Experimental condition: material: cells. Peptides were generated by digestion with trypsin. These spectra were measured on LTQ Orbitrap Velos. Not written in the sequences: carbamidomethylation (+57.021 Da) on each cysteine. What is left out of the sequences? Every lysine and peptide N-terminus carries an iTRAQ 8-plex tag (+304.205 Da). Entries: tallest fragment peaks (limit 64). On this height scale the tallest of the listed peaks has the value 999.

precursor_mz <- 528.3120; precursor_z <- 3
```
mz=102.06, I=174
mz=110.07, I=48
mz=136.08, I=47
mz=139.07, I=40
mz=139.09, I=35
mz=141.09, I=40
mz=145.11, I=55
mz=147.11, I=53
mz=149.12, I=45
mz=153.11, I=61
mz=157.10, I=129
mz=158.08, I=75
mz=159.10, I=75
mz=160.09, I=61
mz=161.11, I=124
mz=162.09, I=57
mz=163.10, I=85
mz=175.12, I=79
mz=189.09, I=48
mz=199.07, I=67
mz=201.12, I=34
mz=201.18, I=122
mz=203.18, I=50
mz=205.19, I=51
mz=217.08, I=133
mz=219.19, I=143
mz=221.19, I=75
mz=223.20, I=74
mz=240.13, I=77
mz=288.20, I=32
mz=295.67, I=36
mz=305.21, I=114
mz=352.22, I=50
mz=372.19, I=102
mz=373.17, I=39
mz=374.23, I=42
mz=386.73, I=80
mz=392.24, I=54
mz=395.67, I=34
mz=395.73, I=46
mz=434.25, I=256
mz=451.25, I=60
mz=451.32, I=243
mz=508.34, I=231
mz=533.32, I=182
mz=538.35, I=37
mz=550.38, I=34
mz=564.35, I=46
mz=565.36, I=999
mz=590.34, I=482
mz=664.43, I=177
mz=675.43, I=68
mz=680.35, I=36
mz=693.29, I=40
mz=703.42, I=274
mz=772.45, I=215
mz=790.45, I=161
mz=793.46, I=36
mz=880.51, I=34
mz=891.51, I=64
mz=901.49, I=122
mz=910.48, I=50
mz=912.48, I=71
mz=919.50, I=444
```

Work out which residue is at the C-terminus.
K, lysine.

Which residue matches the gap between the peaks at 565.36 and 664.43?
A residue mass of 99.07, that of valine (V), matches the observed gap of 99.07.

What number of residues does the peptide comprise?
The peptide has 10 residues.

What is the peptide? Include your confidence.
EVGLSEVGGK (0.99)

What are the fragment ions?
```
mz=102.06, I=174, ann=imm. E
mz=110.07, I=48, ann=?
mz=136.08, I=47, ann=?
mz=139.07, I=40, ann=?
mz=139.09, I=35, ann=?
mz=141.09, I=40, ann=?
mz=145.11, I=55, ann=?
mz=147.11, I=53, ann=?
mz=149.12, I=45, ann=?
mz=153.11, I=61, ann=?
mz=157.10, I=129, ann=internal VG
mz=158.08, I=75, ann=?
mz=159.10, I=75, ann=?
mz=160.09, I=61, ann=?
mz=161.11, I=124, ann=?
mz=162.09, I=57, ann=?
mz=163.10, I=85, ann=?
mz=175.12, I=79, ann=?
mz=189.09, I=48, ann=internal SE-CO
mz=199.07, I=67, ann=internal SE-H2O
mz=201.12, I=34, ann=internal LS
mz=201.18, I=122, ann=?
mz=203.18, I=50, ann=?
mz=205.19, I=51, ann=?
mz=217.08, I=133, ann=internal SE
mz=219.19, I=143, ann=?
mz=221.19, I=75, ann=?
mz=223.20, I=74, ann=?
mz=240.13, I=77, ann=?
mz=288.20, I=32, ann=?
mz=295.67, I=36, ann=?
mz=305.21, I=114, ann=tag ion
mz=352.22, I=50, ann=?
mz=372.19, I=102, ann=?
mz=373.17, I=39, ann=internal SEVG
mz=374.23, I=42, ann=?
mz=386.73, I=80, ann=?
mz=392.24, I=54, ann=?
mz=395.67, I=34, ann=?
mz=395.73, I=46, ann=?
mz=434.25, I=256, ann=b1
mz=451.25, I=60, ann=?
mz=451.32, I=243, ann=y1
mz=508.34, I=231, ann=y2
mz=533.32, I=182, ann=b2
mz=538.35, I=37, ann=?
mz=550.38, I=34, ann=?
mz=564.35, I=46, ann=?
mz=565.36, I=999, ann=y3
mz=590.34, I=482, ann=b3
mz=664.43, I=177, ann=y4
mz=675.43, I=68, ann=a4
mz=680.35, I=36, ann=?
mz=693.29, I=40, ann=?
mz=703.42, I=274, ann=b4
mz=772.45, I=215, ann=b5-H2O
mz=790.45, I=161, ann=b5
mz=793.46, I=36, ann=y5
mz=880.51, I=34, ann=y6
mz=891.51, I=64, ann=a6
mz=901.49, I=122, ann=b6-H2O
mz=910.48, I=50, ann=?
mz=912.48, I=71, ann=?
mz=919.50, I=444, ann=b6
```

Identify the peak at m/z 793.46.
Ion y5 is the peak at m/z 793.46: the last 5 residues (EVGGK), charge 1+.

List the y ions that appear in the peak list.
y1, y2, y3, y4, y5 and y6.

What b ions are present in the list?
b1, b2, b3, b4, b5 and b6.